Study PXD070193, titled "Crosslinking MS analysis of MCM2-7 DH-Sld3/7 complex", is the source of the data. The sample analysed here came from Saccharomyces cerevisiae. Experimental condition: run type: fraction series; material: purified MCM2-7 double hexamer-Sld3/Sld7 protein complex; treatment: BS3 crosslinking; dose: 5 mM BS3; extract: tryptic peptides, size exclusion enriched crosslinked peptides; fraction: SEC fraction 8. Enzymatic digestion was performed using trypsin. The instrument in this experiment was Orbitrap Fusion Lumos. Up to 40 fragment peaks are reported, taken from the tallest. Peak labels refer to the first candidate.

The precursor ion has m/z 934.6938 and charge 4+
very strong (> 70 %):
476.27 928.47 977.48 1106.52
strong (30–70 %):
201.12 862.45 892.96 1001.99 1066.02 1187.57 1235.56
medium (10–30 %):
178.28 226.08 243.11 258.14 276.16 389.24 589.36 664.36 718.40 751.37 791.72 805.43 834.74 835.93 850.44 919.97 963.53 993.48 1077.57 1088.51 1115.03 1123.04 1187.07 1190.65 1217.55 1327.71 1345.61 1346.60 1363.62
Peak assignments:
276.16,y2
389.24,y3
476.27,y4
589.36,y5
718.40,y6
805.43,y7
862.45,y8
977.48,y9
1106.52,y10
1235.56,y11
1363.62,y12
751.37,b7
850.44,b8
963.53,b9
1077.57,b10
1190.65,b11
1327.71,b12
664.36,b12++
835.93,b16++
892.96,b17++
928.47,b18++
1001.99,b19++
1066.02,b20++
1123.04,b21++
1187.07,b22++
791.72,b22+++
258.14,y2-H2O
1088.51,y10-H2O
1217.55,y11-H2O
1345.61,y12-H2O
1346.60,y12-NH3
919.97,b18-NH3++
993.48,b19-NH3++
201.12,a2
243.11,internal QN
1187.57,b22++ M+1
Match: DISIANHVINIHTGNANAM[+15.9949]QNQQEEN[+0.9840]GSEISIEK
Estimated confidence: 98%
Elemental formula: C153H247N47O60S; Calculated monoisotopic mass: 3734.7442 Da; Mass error: +0.5 ppm; Backbone bonds with an ion: 23 of 33; Protein: Minichromosome maintenance protein 5 (MCM5, P29496); Residues: 565-598; Taxon: Saccharomyces cerevisiae; Observed mass: 3734.746 Da